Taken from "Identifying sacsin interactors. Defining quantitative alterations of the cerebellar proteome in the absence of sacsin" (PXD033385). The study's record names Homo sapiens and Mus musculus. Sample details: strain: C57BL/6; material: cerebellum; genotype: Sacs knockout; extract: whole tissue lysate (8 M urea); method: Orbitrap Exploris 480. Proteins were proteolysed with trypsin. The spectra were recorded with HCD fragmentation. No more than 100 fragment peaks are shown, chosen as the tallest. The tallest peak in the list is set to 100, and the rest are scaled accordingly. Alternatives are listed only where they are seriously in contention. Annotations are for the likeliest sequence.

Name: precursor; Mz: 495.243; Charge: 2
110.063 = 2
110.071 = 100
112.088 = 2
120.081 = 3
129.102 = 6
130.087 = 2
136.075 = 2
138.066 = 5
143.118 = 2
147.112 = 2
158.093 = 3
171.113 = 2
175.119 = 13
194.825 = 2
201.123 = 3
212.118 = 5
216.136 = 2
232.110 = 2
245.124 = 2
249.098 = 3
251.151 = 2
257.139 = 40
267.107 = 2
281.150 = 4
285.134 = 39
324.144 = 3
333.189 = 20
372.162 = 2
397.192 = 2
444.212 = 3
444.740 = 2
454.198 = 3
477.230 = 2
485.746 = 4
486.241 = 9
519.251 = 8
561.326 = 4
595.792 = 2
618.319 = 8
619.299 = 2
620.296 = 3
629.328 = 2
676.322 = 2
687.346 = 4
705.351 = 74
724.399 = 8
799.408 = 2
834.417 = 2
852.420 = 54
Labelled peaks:
- immonium H, 110.071
- immonium R-NH3, 112.088
- immonium F, 120.081
- int. VA-CO, 143.118
- y1-NH3, 158.093
- int. VA, 171.113
- y1, 175.119
- y2-NH3, 245.124
- a2, 257.139
- b2, 285.134
- y3, 333.189
- b3, 372.162
- precursor-H2O(2+), 486.241
- y5, 519.251
- y6, 618.319
- y7-H2O, 687.346
- y7, 705.351
- y8-H2O, 834.417
- y8, 852.420
Match: HFSVADASR
Estimated probability: 99%
Modifications: none
Elemental formula: C42H64N14O14
Calculated monoisotopic mass: 988.4726 Da
Matched intensity: 82%
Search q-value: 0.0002
Measured neutral mass: 988.471 Da
Order not shown by the fragments: A5-D6, A7-S8